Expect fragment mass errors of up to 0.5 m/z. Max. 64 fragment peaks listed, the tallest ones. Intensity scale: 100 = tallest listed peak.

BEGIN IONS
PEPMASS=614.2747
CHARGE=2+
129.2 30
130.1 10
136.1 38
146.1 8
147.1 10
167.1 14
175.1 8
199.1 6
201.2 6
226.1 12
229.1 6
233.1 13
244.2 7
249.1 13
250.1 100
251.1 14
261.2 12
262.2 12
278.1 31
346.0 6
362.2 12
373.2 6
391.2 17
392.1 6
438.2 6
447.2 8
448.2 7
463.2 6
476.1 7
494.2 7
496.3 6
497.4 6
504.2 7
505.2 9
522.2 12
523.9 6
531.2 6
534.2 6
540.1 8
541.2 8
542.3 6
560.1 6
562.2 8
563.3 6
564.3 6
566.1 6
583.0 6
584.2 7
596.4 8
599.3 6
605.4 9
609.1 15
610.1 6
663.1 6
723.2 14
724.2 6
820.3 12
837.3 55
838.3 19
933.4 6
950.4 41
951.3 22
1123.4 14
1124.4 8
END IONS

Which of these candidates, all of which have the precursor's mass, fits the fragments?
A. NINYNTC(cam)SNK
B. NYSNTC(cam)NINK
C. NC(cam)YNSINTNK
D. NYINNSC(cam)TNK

Answer: D
Matched ions (b and y): 6 for A, 5 for B, 5 for C and 12 for D.

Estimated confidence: 0.99
Ions assigned:
147.1	y1
261.2	y2
362.2	y3
522.2	y4
609.1	y5
723.2	y6
837.3	y7
950.4	y8
278.1	b2
391.2	b3
505.2	b4
129.2	y1-H2O
504.2	y4-H2O
820.3	y7-NH3
933.4	y8-NH3
373.2	b3-H2O
250.1	a2
605.4	parent-H2O++
136.1	immonium Y
392.1	b3 iso1
610.1	y5 iso1
724.2	y6 iso1
838.3	y7 iso1
951.3	y8 iso1